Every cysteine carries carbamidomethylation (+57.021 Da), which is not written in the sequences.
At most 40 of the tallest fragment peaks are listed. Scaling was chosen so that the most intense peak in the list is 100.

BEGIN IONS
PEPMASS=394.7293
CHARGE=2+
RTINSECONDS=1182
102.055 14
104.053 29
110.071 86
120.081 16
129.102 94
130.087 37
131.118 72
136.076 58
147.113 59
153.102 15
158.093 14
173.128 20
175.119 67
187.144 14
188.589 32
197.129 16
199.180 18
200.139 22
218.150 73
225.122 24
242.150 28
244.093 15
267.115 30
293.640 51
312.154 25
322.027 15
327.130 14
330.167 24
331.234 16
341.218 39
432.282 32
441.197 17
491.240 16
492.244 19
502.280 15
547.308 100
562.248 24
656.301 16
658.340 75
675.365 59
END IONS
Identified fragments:
y1-H2O: 129.102
y1-NH3: 130.087
y1: 147.113
y2-H2O: 200.139
y2: 218.150
b2-NH3: 225.122
b2: 242.150
int DTI-H2O: 312.154
int DTI: 330.167
y3: 331.234
y4: 432.282
b4-NH3: 441.197
y5: 547.308
y6-NH3: 658.340
y6: 675.365
Rank 1: LQDTIAK, 0.99
Formula: C34H61N9O12
Precursor error: +0.1 ppm
Matched intensity: 49%
Bonds covered: 6 of 6
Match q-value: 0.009
From protein: Cytospin-A (Specc1l, Q2KN98)
Taxon: Mus musculus
Measured neutral mass: 787.444 Da
Residues the ladder does not order: none

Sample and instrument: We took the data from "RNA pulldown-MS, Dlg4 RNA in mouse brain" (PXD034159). The sample was sourced from Mus musculus. Conditions of this sample: material: brain lysate; extract: RNA pulldown eluate (biotin elution). Digestion protease: trypsin. Instrument = Q Exactive HF.